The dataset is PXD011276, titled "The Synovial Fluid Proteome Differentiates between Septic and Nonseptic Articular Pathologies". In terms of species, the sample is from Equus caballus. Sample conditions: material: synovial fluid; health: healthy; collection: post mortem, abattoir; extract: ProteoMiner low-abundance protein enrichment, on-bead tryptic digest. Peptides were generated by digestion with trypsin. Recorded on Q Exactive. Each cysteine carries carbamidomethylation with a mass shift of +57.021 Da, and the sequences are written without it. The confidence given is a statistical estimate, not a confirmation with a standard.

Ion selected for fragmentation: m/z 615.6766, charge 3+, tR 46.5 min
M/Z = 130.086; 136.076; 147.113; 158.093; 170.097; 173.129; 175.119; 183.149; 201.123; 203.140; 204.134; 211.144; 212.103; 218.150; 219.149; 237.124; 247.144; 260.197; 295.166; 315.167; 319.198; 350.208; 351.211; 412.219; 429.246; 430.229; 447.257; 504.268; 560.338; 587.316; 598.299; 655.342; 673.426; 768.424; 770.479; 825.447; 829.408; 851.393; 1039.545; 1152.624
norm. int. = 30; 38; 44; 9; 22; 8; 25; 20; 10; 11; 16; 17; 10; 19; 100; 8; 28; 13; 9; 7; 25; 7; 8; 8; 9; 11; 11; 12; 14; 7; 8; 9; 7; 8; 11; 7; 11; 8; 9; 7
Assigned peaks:
m/z 130.086: y1-NH3
m/z 147.113: y1
m/z 183.149: int. PL-CO
m/z 201.123: y2-NH3
m/z 211.144: int. PL
m/z 218.150: y2
m/z 219.149: a2
m/z 247.144: b2
m/z 319.198: y3
m/z 429.246: y4-H2O
m/z 430.229: y4-NH3
m/z 447.257: y4
m/z 560.338: y5
m/z 673.426: y6
m/z 770.479: y7
Call: VFVDIRDTEPLIQTAK (0.99)
Chemical formula: C83H137N21O26
Theoretical neutral mass: 1844.0044 Da
Error: +2.0 ppm
Intensity explained: 55%
Cleavages seen: 8 of 15
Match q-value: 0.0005
Protein: T-complex protein 1 subunit epsilon (CCT5, F6UH83)
Protein's organism: Equus caballus
Order not shown by the fragments: V1-F2, V3-E9